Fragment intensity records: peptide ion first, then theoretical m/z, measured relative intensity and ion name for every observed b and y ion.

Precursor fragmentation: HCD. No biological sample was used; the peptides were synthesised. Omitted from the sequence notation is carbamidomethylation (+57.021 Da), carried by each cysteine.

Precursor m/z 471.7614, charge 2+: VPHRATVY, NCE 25
182.081;12 y1
197.128;7 b2
281.150;4 y2
331.690;8 b6++
334.187;1 b3
373.701;55 y6++
381.224;12 b7++
422.227;100 y7++
609.336;5 y5
662.373;7 b6
746.394;25 y6
761.442;8 b7
843.447;11 y7

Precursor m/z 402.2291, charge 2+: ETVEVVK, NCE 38
147.113;100 y1
246.181;86 y2
330.166;10 b3
345.250;26 y3
474.292;46 y4
573.361;23 y5

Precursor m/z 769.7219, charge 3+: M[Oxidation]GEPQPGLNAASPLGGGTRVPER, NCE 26
175.119;1 y1
205.064;27 b2
334.107;43 b3
559.218;11 b5
569.820;2 y11++
613.336;2 y12++
648.855;4 y13++
684.373;4 y14++
741.395;11 y15++
826.447;4 y17++
874.974;80 y18++
939.003;3 y19++
987.529;100 y20++
1052.051;2 y21++

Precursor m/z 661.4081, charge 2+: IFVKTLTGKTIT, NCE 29
120.066;5 y1
261.160;100 b2
334.197;3 y3
360.228;19 b3
462.292;3 y4
481.798;14 y9++
488.323;6 b4
494.813;7 b9++
519.314;11 y5
531.332;28 y10++
545.337;55 b10++
589.371;11 b5
601.879;33 b11++
604.866;13 y11++
620.361;13 y6
702.455;8 b6
733.445;8 y7
803.503;8 b7
834.493;19 y8
860.524;4 b8
962.588;15 y9
988.619;11 b9
1061.656;10 y10
1089.667;8 b10
1202.751;1 b11
1208.725;1 y11

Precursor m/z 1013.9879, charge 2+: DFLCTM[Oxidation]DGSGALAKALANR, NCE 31
175.119;38 y1
263.103;100 b2
289.162;23 y2
360.199;41 y3
376.187;46 b3
473.283;40 y4
536.217;10 b4
544.320;74 y5
564.828;16 y12++
695.859;9 y14++
743.452;37 y7
746.383;14 y15++
826.398;12 y16++
856.536;27 y8
984.595;41 y10
1071.627;19 y11
1128.648;70 y12
1243.675;28 y13
1390.711;12 y14
1491.758;9 y15

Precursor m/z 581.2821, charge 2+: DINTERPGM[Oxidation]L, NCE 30
132.102;4 y1
229.118;45 b2
279.137;5 y2
336.159;3 y3
343.161;14 b3
410.205;3 y7++
433.212;33 y4
444.209;5 b4
467.227;5 y8++
515.735;2 b9++
523.769;1 y9++
589.313;24 y5
718.355;38 y6
729.353;24 b6
819.403;46 y7
883.427;2 b8
933.446;100 y8
1030.462;2 b9

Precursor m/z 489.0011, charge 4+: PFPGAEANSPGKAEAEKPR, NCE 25
245.128;15 b2
272.172;1 y2
300.677;1 y5++
342.181;1 b3
361.537;2 y10+++
390.547;1 y11+++
400.267;1 y3
400.717;1 y7++
428.562;1 y12+++
452.241;2 y13+++
470.240;1 b5
493.275;1 y9++
495.255;1 y14+++
537.941;3 y16+++
541.801;11 y10++
561.278;1 b17+++
570.292;100 y17+++
585.317;5 y11++
599.282;3 b6
619.315;4 y18+++
642.339;3 y12++
670.320;1 b7
677.857;3 y13++
729.389;1 y6
742.379;1 y14++
777.897;1 y15++
784.362;1 b8
800.426;1 y7
806.408;3 y16++
871.394;1 b9

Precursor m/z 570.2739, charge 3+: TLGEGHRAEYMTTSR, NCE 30
175.119;2 y1
215.139;8 b2
272.160;2 b3
363.199;1 y3
464.246;3 y4
476.236;1 b9++
557.767;2 b10++
557.769;2 y9++
595.283;2 b6
595.287;2 y5
626.299;2 y10++
654.809;16 y11++
719.331;7 y12++
747.841;100 y13++
758.350;2 y6
804.383;5 y14++
958.430;1 y8

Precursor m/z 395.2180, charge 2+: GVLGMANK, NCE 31
147.113;9 y1
157.097;32 b2
261.156;31 y2
270.181;3 b3
317.173;6 y6++
327.203;1 b4
332.193;29 y3
463.233;20 y4
520.255;100 y5
633.339;75 y6

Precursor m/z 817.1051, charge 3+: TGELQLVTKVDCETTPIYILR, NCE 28
159.076;16 b2
175.119;5 y1
288.119;56 b3
288.203;6 y2
387.747;31 y6++
401.203;23 b4
401.287;4 y3
438.271;8 y7++
485.782;2 b9++
529.262;17 b5
535.316;1 b10++
564.350;16 y4
592.830;4 b11++
633.332;2 y10++
642.346;18 b6
672.845;2 b12++
677.434;6 y5
737.366;5 b13++
741.414;14 b7
774.487;100 y6
787.890;3 b14++
804.427;13 y13++
838.414;2 b15++
842.462;4 b8
854.951;33 y14++
875.535;26 y7
904.485;40 y15++
961.027;47 y16++
970.557;2 b9
976.583;25 y8
1025.056;27 y17++
1069.625;5 b10
1081.598;14 y18++
1105.625;8 y9
1146.119;2 y19++
1174.630;1 y20++
1184.652;5 b11
1265.656;8 y10
1344.683;1 b12
1380.683;12 y11
1473.725;3 b13
1479.751;5 y12
1675.821;1 b15

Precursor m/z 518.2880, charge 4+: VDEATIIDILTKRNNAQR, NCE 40
175.119;34 y1
215.103;28 b2
303.178;3 y2
344.145;6 b3
367.548;1 y9+++
374.215;2 y3
379.704;3 y6++
405.242;2 y10+++
443.585;2 y11+++
443.752;5 y7++
481.279;3 y12+++
488.258;2 y4
494.276;22 y8++
516.230;2 b5
518.974;3 y13+++
550.818;32 y9++
602.300;7 y5
607.360;77 y10++
619.350;1 y16+++
629.314;1 b6
656.872;8 b12++
664.873;85 y11++
721.415;100 y12++
742.398;1 b7
777.957;33 y13++
828.481;27 y14++
864.000;18 y15++
970.509;6 b9
987.544;1 y8
1083.593;3 b10

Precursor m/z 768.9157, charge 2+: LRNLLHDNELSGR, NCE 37
175.119;100 y1
232.140;3 y2
270.192;11 b2
319.172;3 y3
384.235;5 b3
432.257;20 y4
488.770;11 b8++
497.319;8 b4
553.291;33 b9++
609.833;3 b10++
610.404;14 b5
675.342;66 y6
747.462;9 b6
790.369;21 y7
862.489;42 b7
927.428;39 y8
1040.512;20 y9
1105.575;10 b9
1267.639;11 y11